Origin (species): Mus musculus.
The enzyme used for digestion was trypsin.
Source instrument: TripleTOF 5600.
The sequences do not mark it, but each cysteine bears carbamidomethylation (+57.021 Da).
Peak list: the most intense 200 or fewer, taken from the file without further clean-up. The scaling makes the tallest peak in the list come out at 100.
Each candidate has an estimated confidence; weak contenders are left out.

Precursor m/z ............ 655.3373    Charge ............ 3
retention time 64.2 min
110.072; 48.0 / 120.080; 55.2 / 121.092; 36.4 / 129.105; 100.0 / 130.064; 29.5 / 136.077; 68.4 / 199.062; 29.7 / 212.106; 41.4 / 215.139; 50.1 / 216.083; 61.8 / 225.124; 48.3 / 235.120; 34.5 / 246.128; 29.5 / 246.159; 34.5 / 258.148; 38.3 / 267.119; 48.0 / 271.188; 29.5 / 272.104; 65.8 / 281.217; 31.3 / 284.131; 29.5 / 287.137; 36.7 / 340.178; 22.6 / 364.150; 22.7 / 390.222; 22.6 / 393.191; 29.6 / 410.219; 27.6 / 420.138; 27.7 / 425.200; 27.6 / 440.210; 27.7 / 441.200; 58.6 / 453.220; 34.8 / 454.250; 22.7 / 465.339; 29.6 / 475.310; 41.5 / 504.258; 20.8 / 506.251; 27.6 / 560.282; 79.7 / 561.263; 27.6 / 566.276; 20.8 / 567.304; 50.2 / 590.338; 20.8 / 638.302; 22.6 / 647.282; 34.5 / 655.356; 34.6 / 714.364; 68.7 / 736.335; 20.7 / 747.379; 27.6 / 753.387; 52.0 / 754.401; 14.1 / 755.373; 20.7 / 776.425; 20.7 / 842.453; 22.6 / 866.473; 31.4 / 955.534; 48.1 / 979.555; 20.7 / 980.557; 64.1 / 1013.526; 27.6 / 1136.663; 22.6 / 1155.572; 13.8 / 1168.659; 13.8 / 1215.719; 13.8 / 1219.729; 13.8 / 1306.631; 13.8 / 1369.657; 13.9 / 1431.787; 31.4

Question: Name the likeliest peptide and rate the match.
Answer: CMQLTDFILKFPHSAR (confidence 0.99)

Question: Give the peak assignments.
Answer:
immonium H: 110.072
immonium F: 120.080
y2: 246.159
b3: 420.138
y4-17: 453.220
y5: 567.304
y6: 714.364
y7: 842.453
y8: 955.534
y10: 1215.719
y12: 1431.787

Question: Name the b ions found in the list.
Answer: b3.